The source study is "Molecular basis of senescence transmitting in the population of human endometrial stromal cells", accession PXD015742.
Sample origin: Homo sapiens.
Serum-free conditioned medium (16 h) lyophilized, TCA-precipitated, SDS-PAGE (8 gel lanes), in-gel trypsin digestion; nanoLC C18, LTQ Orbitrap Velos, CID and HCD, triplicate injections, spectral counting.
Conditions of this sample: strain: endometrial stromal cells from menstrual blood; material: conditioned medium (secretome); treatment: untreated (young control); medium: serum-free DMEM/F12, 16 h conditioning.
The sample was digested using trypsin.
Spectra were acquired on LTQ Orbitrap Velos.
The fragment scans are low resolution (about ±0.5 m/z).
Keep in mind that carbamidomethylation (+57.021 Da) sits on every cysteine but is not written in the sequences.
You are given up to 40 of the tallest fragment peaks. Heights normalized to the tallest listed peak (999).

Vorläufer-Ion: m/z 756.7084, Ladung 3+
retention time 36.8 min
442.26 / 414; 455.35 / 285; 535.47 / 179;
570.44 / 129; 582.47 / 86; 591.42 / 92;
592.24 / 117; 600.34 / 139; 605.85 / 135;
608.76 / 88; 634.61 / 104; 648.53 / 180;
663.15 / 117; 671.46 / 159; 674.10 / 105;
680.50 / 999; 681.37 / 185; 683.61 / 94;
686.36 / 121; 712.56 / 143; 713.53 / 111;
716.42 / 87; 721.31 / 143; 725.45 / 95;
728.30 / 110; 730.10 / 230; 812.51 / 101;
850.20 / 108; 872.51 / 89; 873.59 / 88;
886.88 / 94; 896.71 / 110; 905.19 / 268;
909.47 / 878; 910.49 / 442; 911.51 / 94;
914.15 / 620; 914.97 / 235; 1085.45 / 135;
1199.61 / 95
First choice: KFTTM(+15.99)M(+15.99)VTLNCPELQPPTK, 90%
Theoretical neutral mass: 2267.1000 Da; Precursor error: +1.5 ppm; Matched intensity: 62%; Source protein: Gremlin-1 (GREM1, O60565); Residues: 148-166; Protein's organism: Homo sapiens; Order not shown by the fragments: K1-L9, P16-K19
Annotated peaks: {"442.26": "y4", "570.44": "y5", "683.61": "y6", "812.51": "y7", "909.47": "y8", "455.35": "y8^2", "535.47": "y9^2", "592.24": "y10^2", "1085.45": "b9", "1199.61": "b10", "600.34": "b10^2", "680.50": "b11^2", "850.20": "b14^2", "914.15": "b15^2", "591.42": "b10-H2O^2", "671.46": "b11-H2O^2", "910.49": "y8 13C"}